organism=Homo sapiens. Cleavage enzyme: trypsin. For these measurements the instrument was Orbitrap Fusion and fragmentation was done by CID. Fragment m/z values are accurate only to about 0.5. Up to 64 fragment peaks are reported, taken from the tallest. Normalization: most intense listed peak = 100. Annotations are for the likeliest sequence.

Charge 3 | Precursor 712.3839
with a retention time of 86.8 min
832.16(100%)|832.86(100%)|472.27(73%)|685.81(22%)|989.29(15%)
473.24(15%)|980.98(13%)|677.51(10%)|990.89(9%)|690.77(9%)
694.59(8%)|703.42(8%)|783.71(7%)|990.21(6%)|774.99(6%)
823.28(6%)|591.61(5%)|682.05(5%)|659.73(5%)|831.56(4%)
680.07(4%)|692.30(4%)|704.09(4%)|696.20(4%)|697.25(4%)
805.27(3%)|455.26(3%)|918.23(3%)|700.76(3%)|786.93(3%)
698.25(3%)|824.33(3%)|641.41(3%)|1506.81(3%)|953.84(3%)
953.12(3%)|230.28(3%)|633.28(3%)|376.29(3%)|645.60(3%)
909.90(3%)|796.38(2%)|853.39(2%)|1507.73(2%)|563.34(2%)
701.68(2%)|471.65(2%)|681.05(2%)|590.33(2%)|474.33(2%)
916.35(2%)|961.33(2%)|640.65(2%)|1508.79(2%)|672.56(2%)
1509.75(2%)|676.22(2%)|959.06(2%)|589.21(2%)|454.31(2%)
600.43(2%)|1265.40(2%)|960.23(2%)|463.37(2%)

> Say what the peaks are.
455.26: y4-NH3+ | 472.27: y4+ | 473.24: y4+ M+1 | 590.33: b3+ | 677.51: b4+ | 774.99: b9++ | 805.27: b5+ | 832.16: b10++ | 853.39: y12++ | 909.90: y13++ | 980.98: b13++

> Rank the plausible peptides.
* (tmt)-SLC(cam)SQLLC(cam)K(tmt)DPAER (almost certain)